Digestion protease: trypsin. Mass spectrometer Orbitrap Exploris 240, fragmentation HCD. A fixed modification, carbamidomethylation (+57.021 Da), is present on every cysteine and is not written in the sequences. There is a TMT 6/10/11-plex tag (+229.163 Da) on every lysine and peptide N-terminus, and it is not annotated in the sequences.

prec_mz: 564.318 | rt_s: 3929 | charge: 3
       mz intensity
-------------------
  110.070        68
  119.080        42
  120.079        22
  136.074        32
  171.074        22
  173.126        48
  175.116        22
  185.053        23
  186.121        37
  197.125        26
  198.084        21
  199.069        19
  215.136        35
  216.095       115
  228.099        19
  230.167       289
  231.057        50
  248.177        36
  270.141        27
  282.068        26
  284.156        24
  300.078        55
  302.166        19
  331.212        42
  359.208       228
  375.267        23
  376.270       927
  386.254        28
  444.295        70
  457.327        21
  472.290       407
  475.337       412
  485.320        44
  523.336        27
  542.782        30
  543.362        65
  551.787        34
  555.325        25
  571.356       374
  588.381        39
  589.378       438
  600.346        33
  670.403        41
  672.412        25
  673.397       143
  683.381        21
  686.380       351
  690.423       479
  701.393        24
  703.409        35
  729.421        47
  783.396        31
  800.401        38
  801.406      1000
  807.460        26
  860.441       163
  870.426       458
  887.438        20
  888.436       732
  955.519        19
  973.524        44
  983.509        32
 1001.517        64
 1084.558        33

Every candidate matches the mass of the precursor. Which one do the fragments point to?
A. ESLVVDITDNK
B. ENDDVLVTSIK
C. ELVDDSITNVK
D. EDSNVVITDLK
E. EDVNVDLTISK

C. Matched b and y ion counts: 2 for A, 2 for B, 11 for C, 2 for D and 2 for E.

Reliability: confident
Ions assigned: {"197.125": "IT-18 internal", "198.084": "TN-18 internal", "215.136": "IT internal", "216.095": "TN internal", "230.167": "whole tag", "231.057": "DD internal", "284.156": "SIT-18 internal", "302.166": "SIT internal", "331.212": "a1", "359.208": "b1", "376.270": "y1", "444.295": "a2", "457.327": "y2-18", "472.290": "b2", "475.337": "y2", "543.362": "a3", "551.787": "y8-18(2+)", "571.356": "b3", "589.378": "y3", "672.412": "y4-18", "673.397": "y4-17", "686.380": "b4", "690.423": "y4", "783.396": "b5-18", "801.406": "b5", "860.441": "a6", "870.426": "b6-18", "888.436": "b6", "973.524": "a7", "983.509": "b7-18", "1001.517": "b7", "1084.558": "b8-18"}